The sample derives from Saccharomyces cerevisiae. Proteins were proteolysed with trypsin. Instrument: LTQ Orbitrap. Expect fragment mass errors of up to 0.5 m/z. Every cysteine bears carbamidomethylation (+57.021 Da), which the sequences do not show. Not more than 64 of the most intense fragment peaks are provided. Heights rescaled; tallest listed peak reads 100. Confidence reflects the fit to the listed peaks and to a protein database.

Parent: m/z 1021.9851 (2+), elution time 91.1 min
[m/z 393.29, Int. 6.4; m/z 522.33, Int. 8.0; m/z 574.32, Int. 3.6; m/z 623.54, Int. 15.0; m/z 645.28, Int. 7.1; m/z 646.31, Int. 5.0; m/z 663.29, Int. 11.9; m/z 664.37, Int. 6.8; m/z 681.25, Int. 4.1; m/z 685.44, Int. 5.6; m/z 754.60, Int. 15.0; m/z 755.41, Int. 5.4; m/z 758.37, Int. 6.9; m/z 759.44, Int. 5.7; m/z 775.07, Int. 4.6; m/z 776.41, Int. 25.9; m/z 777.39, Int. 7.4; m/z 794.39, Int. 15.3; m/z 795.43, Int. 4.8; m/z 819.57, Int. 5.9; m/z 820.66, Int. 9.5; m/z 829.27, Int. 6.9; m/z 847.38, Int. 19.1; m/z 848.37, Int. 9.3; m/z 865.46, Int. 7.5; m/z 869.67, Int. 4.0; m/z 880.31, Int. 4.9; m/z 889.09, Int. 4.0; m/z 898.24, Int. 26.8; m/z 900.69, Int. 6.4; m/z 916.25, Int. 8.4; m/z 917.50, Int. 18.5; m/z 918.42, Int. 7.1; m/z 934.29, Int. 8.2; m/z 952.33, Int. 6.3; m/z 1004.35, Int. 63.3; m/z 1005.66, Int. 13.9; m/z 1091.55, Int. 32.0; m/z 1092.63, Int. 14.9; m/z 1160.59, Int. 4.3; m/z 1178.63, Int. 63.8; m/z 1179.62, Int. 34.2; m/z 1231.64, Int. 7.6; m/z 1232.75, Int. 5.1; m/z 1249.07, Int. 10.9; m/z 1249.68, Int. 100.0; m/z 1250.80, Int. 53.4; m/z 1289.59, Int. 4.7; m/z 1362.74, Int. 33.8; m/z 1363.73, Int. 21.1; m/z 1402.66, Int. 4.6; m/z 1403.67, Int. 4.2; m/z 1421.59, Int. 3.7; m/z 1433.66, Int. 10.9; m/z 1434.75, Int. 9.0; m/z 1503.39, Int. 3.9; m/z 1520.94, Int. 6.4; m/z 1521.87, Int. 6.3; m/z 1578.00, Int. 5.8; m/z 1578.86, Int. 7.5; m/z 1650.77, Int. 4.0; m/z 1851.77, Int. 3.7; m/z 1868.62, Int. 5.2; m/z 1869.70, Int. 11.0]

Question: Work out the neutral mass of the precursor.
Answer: It is 2041.956 Da, since (m/z − 1.00728) × 2 gives that value.

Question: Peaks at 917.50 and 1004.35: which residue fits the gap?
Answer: Gap: 86.85 | Match: serine (S) | Residue mass: 87.03

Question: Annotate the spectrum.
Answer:
ion	m/z
y3	393.29
y4	522.33
y5	623.54
b7-18	663.29
b7-18 iso1	664.37
b7	681.25
y6	754.60
y6 iso1	755.41
b8-18	776.41
b8	794.39
b8 iso1	795.43
b9-18	847.38
b9-18 iso1	848.37
b9	865.46
y16^2+	869.67
y17-18^2+	889.09
y17^2+	898.24
y7	917.50
y7 iso1	918.42
b10	952.33
y8	1004.35
y9	1091.55
y9 iso1	1092.63
y10-18	1160.59
y10	1178.63
y10 iso1	1179.62
y11-18	1231.64
y11-18 iso1	1232.75
y11	1249.68
y11 iso1	1250.80
b13	1289.59
y12	1362.74
y12 iso1	1363.73
b14-18	1402.66
b14-18 iso1	1403.67
y13	1433.66
y13 iso1	1434.75
y14	1520.94
y14 iso1	1521.87
b16	1650.77

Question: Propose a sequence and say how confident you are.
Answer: TFGCGSAIASSSYMTELVR(+6.02)
Confidence in the match: very high